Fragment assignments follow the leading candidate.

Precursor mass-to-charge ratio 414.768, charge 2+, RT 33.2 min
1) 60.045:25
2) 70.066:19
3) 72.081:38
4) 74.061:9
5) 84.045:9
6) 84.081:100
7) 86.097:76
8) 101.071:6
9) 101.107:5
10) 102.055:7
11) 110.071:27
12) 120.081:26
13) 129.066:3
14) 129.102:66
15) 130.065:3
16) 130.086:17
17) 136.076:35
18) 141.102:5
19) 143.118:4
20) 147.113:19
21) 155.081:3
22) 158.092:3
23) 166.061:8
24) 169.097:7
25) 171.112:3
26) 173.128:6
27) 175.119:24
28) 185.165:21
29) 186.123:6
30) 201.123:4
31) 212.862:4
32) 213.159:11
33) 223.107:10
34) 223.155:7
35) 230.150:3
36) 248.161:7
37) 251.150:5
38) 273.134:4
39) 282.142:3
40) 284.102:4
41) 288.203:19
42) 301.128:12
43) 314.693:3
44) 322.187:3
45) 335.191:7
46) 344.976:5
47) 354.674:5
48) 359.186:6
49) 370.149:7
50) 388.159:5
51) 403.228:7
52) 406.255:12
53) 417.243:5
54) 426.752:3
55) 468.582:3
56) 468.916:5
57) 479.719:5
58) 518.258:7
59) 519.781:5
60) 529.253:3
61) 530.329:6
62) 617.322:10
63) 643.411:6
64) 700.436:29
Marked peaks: 84.045 is immonium E-H2O; 84.081 is immonium K-NH3; 86.097 is immonium L/I; 101.107 is a_1; 102.055 is immonium E; 158.092 is y_1-NH3; 169.097 is b_2-NH3; 175.119 is y_1; 186.123 is b_2; 288.203 is y_2; 406.255 is p-NH3^2; 417.243 is y_3; 530.329 is y_4; 643.411 is y_5; 700.436 is y_6
Suggested sequence: KGLLELR
Conf.: 99%
Competing matches: none in contention
Elemental formula: C37H69N11O10 | Protein match: Obscurin (Obscn, A2AAJ9) | Organism: Mus musculus | Residues whose order the peaks leave open: none

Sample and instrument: The sample was taken from Mus musculus. Peptides were generated by digestion with trypsin. Instrument: Q Exactive HF (fragmentation by HCD).